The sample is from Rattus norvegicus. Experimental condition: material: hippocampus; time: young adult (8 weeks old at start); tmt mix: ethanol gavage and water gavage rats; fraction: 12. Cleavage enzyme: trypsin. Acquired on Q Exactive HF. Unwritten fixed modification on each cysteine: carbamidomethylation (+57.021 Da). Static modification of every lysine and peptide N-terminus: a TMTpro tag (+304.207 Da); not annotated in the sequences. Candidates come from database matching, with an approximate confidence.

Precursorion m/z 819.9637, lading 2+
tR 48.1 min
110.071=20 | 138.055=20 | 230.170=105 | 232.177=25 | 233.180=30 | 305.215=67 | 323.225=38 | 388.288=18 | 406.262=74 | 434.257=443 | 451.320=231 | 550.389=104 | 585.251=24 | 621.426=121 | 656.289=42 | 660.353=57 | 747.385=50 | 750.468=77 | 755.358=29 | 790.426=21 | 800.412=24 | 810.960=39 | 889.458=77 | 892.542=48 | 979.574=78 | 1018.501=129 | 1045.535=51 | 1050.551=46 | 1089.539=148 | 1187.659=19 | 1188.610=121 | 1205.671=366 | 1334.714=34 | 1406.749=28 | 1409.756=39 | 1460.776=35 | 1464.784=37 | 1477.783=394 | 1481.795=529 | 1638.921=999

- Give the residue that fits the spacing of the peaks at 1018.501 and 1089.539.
  The spacing of 71.038 matches alanine (A), whose residue mass is 71.037.

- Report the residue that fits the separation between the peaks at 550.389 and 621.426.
  Difference 71.037, in line with alanine (A) (residue mass 71.037).

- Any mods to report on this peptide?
  None to report.

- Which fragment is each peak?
  y1 = 451.320, y2 = 550.389, y3 = 621.426, y4 = 750.468, y6 = 892.542, y7 = 979.574, y9 = 1205.671, b1 = 434.257, b3 = 660.353, b4 = 747.385, b6 = 889.458, b7 = 1018.501, b8 = 1089.539, b9 = 1188.610, y9-H2O = 1187.659, b5-H2O = 800.412, a1 = 406.262, parent-H2O²⁺ = 810.960, parent = 1638.921, int(PESAAE) = 585.251, whole tag = 305.215

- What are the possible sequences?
  EPESAAEAVK, high

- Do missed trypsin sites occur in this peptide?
  No missed sites.

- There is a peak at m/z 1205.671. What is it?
  At m/z 1205.671: y9, corresponding to the last 9 residues (PESAAEAVK), charge 1+.

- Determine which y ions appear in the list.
  y1, y2, y3, y4, y6, y7 and y9.